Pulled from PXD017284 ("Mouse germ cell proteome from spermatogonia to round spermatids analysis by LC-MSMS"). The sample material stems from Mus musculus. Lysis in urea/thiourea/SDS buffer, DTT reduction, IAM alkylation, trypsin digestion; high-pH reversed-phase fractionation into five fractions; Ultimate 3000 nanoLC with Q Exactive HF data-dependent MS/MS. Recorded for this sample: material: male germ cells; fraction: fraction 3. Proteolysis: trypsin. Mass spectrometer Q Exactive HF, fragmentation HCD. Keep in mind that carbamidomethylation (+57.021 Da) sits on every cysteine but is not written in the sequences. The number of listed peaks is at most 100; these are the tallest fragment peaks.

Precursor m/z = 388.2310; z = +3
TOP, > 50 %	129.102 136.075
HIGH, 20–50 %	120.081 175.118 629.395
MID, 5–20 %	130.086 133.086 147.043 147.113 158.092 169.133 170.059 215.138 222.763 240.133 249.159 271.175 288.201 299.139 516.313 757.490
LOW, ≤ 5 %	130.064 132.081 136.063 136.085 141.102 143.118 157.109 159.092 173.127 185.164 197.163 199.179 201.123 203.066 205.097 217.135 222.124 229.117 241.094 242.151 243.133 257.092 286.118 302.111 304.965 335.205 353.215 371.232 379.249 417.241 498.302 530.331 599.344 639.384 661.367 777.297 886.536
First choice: YLEKLEVLR
Confidence: 99%
Molecular formula: C54H91N13O15
Monoisotopic mass: 1161.6758 Da
Precursor error: -3.9 ppm
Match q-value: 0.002
Measured neutral mass: 1161.671 Da
Stretches of unproven order: Y1-L2, E6-V7
Fragment matches:
m/z 136.075: Imm-Y
m/z 157.109: y1-H2O
m/z 158.092: y1-NH3
m/z 175.118: y1
m/z 201.123: int EV-CO
m/z 215.138: int LE-CO
m/z 229.117: int EV
m/z 243.133: int LE
m/z 249.159: a2
m/z 271.175: y2-NH3
m/z 288.201: y2
m/z 379.249: y6^2
m/z 498.302: y4-H2O
m/z 516.313: y4
m/z 629.395: y5
m/z 757.490: y6
m/z 886.536: y7